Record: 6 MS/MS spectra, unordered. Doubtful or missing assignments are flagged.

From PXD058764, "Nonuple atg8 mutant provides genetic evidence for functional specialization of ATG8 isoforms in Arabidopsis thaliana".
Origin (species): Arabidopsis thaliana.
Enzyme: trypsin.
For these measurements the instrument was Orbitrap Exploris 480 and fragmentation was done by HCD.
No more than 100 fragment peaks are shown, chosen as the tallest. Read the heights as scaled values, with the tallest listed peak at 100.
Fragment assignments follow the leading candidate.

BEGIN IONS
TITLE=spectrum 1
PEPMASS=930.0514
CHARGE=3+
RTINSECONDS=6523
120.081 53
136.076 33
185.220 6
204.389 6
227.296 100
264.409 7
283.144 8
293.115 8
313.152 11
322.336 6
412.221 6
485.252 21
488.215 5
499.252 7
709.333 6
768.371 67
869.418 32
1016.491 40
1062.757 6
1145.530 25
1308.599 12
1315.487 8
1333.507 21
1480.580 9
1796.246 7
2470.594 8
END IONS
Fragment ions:
  120.081 Imm-F
  136.076 Imm-Y
  293.115 YE internal
  313.152 b3
  412.221 b4
  485.252 y3
  499.252 b5
  768.371 y6
  869.418 y7
  1016.491 y8
  1145.530 y9
  1308.599 y10
  1315.487 b13-H2O
  1333.507 b13
  1480.580 b14
Proposed peptide: PSQVSSADDESDDFYEFTPADFYR (confidence 90%)

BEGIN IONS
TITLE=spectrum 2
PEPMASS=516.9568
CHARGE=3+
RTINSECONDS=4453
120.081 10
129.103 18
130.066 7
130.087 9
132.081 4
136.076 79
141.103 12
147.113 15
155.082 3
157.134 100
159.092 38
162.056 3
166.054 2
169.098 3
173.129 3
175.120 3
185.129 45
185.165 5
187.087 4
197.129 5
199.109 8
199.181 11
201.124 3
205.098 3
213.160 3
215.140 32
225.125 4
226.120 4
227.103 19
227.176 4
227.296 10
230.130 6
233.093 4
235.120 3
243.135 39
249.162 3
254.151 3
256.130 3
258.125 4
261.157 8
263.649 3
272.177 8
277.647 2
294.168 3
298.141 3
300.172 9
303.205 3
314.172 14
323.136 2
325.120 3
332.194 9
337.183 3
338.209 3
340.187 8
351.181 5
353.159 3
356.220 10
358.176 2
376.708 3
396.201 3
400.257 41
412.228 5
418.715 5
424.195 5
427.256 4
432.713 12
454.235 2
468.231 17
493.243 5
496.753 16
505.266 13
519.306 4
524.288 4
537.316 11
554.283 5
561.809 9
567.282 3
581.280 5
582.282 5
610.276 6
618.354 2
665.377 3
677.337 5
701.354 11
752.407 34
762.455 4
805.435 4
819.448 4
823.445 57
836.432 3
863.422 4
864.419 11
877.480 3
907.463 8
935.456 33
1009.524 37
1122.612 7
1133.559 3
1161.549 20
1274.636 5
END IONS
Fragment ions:
  129.103 y1-H2O
  130.087 y1-NH3
  147.113 y1
  155.082 PG internal
  157.134 a2
  159.092 Imm-W
  185.129 b2
  199.181 LL-CO internal
  215.140 LE-CO internal
  225.125 LE-H2O internal
  227.176 LL internal
  230.130 WA-CO internal
  235.120 HP internal
  243.135 LE internal
  254.151 PGV internal
  258.125 WA internal
  272.177 LW-CO internal
  300.172 LW internal
  303.205 y3
  314.172 b3
  338.209 LEL-H2O internal
  353.159 SQH internal
  356.220 LEL internal
  376.708 y7 2+
  400.257 y4
  412.228 y8 2+
  424.195 ASQH internal
  427.256 b4
  496.753 y9-NH3 2+
  505.266 y9 2+
  537.316 y5
  561.809 y10 2+
  618.354 y11 2+
  665.377 y6
  752.407 y7
  805.435 y8-H2O
  823.445 y8
  1009.524 y9
  1122.612 y10
Proposed peptide: ALELLWASQHPGVK (confidence 99%)

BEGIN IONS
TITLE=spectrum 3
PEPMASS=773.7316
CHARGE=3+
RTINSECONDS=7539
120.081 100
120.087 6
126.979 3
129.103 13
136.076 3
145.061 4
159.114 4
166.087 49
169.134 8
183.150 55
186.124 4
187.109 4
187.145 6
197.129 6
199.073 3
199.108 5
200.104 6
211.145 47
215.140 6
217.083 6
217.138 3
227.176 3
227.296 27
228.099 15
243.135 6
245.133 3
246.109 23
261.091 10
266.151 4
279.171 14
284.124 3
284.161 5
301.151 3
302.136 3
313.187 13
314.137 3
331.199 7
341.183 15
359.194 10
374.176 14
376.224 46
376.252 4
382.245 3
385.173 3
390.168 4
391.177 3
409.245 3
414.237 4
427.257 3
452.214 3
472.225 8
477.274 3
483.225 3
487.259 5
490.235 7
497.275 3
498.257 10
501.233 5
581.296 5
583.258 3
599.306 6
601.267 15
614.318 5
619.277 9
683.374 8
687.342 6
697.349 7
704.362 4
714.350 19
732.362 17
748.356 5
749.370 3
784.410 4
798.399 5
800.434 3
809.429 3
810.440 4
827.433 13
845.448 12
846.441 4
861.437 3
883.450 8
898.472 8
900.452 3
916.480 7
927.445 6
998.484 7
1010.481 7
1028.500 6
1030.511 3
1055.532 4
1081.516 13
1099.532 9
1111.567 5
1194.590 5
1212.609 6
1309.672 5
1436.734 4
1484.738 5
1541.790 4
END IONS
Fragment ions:
  120.081 Imm-F
  145.061 b2
  159.114 VS-CO internal
  166.087 y1
  169.134 PV-CO internal
  183.150 PL-CO internal
  186.124 GK internal
  187.109 VS internal
  187.145 TI-CO internal
  197.129 PV internal
  199.073 DT-H2O internal
  199.108 TP internal
  211.145 PL internal
  215.140 TI internal
  217.083 DT internal
  217.138 IM-CO internal
  227.176 LL internal
  228.099 b3-H2O
  243.135 EL internal
  245.133 IM internal
  246.109 b3
  261.091 ME internal
  266.151 PVS-H2O internal
  279.171 y2
  284.124 SVD-H2O internal
  284.161 PVS internal
  301.151 DGK internal
  302.136 SVD internal
  314.137 DTP internal
  331.199 a4
  341.183 b4-H2O
  359.194 b4
  374.176 IME internal
  376.224 y3
  382.245 GKPV internal
  427.257 ELLA internal
  472.225 b5-H2O
  477.274 y4
  487.259 IMEL internal
  490.235 b5
  498.257 PVSVD internal
  599.306 PVSVDT internal
  601.267 b6-H2O
  619.277 b6
  714.350 b7-H2O
  732.362 b7
  827.433 b8-H2O
  845.448 b8
  898.472 b9-H2O
  916.480 b9
  1541.790 b15
Proposed peptide: SGTIMELLAEDGKPVSVDTPLF (confidence 99%)

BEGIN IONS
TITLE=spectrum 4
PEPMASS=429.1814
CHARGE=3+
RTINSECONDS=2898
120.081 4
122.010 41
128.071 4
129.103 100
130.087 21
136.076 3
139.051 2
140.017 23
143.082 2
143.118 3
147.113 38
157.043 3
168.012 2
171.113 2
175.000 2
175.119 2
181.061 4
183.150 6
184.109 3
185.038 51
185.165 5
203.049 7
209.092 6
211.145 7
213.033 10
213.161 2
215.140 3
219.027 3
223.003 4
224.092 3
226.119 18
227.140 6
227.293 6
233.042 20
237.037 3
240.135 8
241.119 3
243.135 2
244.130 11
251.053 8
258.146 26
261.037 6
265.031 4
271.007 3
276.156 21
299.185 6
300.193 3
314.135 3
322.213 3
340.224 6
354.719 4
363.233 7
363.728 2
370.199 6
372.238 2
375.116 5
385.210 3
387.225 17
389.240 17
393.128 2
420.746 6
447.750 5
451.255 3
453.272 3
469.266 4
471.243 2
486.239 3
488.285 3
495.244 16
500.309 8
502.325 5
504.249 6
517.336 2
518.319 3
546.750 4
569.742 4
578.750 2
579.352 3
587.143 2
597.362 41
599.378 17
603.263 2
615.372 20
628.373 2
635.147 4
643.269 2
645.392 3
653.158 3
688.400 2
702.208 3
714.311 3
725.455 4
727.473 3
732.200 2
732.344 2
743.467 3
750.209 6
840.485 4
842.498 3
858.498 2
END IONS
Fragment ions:
  129.103 y1-H2O
  130.087 y1-NH3
  147.113 y1
  251.053 a2
  258.146 y2-H2O
  261.037 b2-H2O
  276.156 y2
  299.185 y5-H2O 2+
  340.224 P[Oxidation]LL internal
  363.233 y6-H2O 2+
  363.728 y6-NH3 2+
  372.238 y6 2+
  389.240 y3
  393.128 C[Methylthio]DK internal
  420.746 y7-H2O 2+
  469.266 P[Oxidation]LLE internal
  495.244 y8-H2O 2+
  502.325 y4
  504.249 y8 2+
  569.742 y9-H2O 2+
  578.750 y9 2+
  597.362 y5-H2O
  615.372 y5
  643.269 precursor 2+
  653.158 b5-H2O
  725.455 y6-H2O
  743.467 y6
  840.485 y7-H2O
  858.498 y7
Proposed peptide: EC[Methylthio]C[Methylthio]DKP[Oxidation]LLEK (confidence 65%); something unlisted (confidence 35%)

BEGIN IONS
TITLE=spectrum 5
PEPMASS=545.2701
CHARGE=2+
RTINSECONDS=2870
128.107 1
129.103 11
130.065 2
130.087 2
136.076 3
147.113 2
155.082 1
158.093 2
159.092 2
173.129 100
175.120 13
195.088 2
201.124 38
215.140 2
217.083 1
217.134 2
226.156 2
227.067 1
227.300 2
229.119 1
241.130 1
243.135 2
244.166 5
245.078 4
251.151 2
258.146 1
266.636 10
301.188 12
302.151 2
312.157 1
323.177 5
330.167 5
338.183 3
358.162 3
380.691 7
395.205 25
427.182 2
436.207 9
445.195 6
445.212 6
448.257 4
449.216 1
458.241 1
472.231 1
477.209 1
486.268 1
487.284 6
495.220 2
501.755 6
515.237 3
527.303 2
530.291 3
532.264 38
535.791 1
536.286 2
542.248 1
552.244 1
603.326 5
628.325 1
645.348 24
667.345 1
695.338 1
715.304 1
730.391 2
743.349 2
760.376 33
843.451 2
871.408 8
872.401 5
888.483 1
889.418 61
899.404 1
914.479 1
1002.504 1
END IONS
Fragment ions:
  136.076 Imm-Y
  158.093 y1-NH3
  173.129 a2
  175.120 y1
  195.088 HG internal
  201.124 b2
  215.140 LE-CO internal
  217.083 ED-CO internal
  227.067 ED-H2O internal
  229.119 DI internal
  243.135 LE internal
  245.078 ED internal
  251.151 IH internal
  266.636 y4 2+
  312.157 b3-H2O
  323.177 y5 2+
  330.167 b3
  338.183 y2
  358.162 LED internal
  380.691 y6 2+
  395.205 y3
  427.182 b4-H2O
  436.207 y7-H2O 2+
  445.195 b4
  445.212 y7 2+
  495.220 EDIH internal
  501.755 y8 2+
  515.237 y4-NH3
  532.264 y4
  628.325 y5-NH3
  645.348 y5
  667.345 a6
  695.338 b6
  743.349 y6-NH3
  760.376 y6
  871.408 y7-H2O
  872.401 y7-NH3
  889.418 y7
  1002.504 y8
Proposed peptide: SLEDIHGYR (confidence 99%)

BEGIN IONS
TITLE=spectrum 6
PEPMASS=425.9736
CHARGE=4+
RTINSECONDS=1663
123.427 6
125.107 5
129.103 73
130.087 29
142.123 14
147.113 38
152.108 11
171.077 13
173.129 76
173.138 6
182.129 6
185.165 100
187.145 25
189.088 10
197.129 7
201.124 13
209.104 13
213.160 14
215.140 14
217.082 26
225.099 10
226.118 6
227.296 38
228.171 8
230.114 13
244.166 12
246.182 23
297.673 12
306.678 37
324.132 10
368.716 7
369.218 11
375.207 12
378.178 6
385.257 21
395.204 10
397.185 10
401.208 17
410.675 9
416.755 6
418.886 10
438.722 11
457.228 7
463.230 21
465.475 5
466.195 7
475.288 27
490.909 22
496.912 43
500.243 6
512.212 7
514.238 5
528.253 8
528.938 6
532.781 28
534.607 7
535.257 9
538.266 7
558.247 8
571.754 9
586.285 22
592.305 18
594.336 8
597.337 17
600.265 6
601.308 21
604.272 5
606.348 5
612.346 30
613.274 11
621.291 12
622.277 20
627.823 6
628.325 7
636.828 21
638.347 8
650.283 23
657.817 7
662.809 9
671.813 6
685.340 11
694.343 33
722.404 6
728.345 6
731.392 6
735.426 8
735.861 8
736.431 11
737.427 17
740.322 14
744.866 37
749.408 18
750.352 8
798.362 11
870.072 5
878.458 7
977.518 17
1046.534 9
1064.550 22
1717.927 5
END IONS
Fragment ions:
  129.103 y1-H2O
  130.087 y1-NH3
  147.113 y1
  185.165 a2
  187.145 LT-CO internal
  189.088 TN[Deamidated]-CO internal
  197.129 LT-H2O internal
  209.104 AH internal
  213.160 b2
  215.140 LT internal
  217.082 TN[Deamidated] internal
  225.099 HS internal
  228.171 y2-H2O
  230.114 TQ internal
  246.182 y2
  297.673 y5-H2O 2+
  306.678 y5 2+
  324.132 N[Deamidated]AH internal
  375.207 y6 2+
  395.204 AHSV internal
  401.208 y10 3+
  463.230 y12 3+
  475.288 y4
  496.912 y13 3+
  532.781 y9 2+
  534.607 y14 3+
  592.305 y10-H2O 2+
  594.336 y5-H2O
  601.308 y10 2+
  612.346 y5
  627.823 y11-H2O 2+
  628.325 y11-H2O 2+ 13C
  636.828 y11 2+
  685.340 y12-H2O 2+
  694.343 y12 2+
  731.392 y6-H2O
  735.861 y13-H2O 2+
  744.866 y13 2+
  749.408 y6
  878.458 y7
  977.518 y8
  1046.534 y9-H2O
  1064.550 y9
Proposed peptide: VLTN[Deamidated]AHSVEHHTQVK (confidence 99%)